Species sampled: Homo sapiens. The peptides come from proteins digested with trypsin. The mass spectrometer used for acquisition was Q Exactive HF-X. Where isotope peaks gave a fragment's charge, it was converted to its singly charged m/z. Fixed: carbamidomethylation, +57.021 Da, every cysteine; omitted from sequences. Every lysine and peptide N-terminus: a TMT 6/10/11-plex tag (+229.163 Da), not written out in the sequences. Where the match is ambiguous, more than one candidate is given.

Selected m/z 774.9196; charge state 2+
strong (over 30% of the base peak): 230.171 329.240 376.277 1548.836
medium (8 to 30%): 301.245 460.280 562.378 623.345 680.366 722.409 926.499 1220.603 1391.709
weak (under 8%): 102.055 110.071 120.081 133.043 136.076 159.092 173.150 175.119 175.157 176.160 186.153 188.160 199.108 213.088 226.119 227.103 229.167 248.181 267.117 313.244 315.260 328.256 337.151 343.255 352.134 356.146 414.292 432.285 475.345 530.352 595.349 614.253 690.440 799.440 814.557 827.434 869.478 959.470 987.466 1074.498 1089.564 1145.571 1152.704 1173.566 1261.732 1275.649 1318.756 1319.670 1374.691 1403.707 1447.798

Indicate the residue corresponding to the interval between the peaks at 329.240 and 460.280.
The observed gap, 131.040, agrees with the residue mass of methionine (M), 131.040.

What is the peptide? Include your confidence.
VMYGFCSVK
Confidence: almost certain, 99%

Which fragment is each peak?
230.171 tag ion; 329.240 b(1); 1548.836 precursor; 376.277 y(1); 301.245 a(1); 460.280 b(2); 926.499 y(6); 1220.603 y(8); 680.366 b(4); 562.378 y(3); 623.345 b(3); 722.409 y(4); 1089.564 y(7); 475.345 y(2); 120.081 imm(F); 827.434 b(5); 1074.498 b(7); 136.076 imm(Y); 595.349 a(3); 799.440 a(5); 987.466 b(6); 869.478 y(5); 432.285 a(2); 959.470 a(6); 1173.566 b(8); 133.043 imm(C(cam)); 1145.571 a(8); 352.134 int MYG